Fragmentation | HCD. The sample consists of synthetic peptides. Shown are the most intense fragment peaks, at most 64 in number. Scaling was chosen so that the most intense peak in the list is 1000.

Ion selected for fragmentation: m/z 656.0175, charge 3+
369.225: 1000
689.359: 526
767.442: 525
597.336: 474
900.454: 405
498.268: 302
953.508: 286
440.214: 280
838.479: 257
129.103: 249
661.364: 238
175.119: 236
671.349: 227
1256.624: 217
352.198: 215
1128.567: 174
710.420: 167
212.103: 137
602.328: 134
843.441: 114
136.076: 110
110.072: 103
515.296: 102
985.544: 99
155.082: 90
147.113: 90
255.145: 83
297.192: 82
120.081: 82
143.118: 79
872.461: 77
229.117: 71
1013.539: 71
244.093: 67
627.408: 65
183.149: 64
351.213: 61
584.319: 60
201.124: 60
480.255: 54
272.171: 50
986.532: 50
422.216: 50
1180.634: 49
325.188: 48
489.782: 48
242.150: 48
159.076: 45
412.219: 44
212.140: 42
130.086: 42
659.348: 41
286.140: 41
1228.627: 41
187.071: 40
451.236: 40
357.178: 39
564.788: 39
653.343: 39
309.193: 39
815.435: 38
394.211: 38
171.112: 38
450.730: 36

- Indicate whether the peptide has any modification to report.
  No reportable modification.

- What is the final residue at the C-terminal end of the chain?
  Arginine (R)

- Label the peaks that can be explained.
  y1 +R	175.119
y2 +P	272.171
y3 +P	369.225
y4 +E	498.268
y5 +V	597.336
y6 +L	710.420
y7 +G	767.442
y8 +A	838.479
y9 +D	953.508
y12 +GGL	1180.634
b5	515.296
b6 +S	602.328
b7 +S	689.359
b9 +PG	843.441
b9++	422.216
b10 +G	900.454
b10++	450.730
b11 +L	1013.539
b12 +D	1128.567
b12++	564.788
b14 +AG	1256.624
y2-NH3	255.145
y3-H2O	351.213
y3-NH3	352.198
y4-H2O	480.255
b6-H2O	584.319
b7-H2O	671.349
a7	661.364
a9	815.435
a10	872.461
a11	985.544
a14	1228.627
int GL-CO	143.118
int PG	155.082
int SA	159.076
int GL	171.112
int DA	187.071
int LS	201.124
int PGG	212.103
int LD	229.117
int AGL	242.150
int DAG	244.093
int GLD	286.140
int PGGL	325.188
int GLDA	357.178
int PGGLD	440.214
b10++ 13C	451.236

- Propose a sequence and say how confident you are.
  RLSSASSPGGLDAGLVEPPR
Probability: 99%

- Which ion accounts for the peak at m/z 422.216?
  The ion b9++ gives the peak at m/z 422.216; it corresponds to the first 9 residues (RLSSASSPG), charge 2+.

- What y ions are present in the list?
  y1, y2, y3, y4, y5, y6, y7, y8, y9 and y12.

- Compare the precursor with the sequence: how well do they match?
  The calculated value is m/z 656.0166, and the resulting error is +1.4 ppm.

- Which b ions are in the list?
  b5, b6, b7, b9, b10, b11, b12 and b14.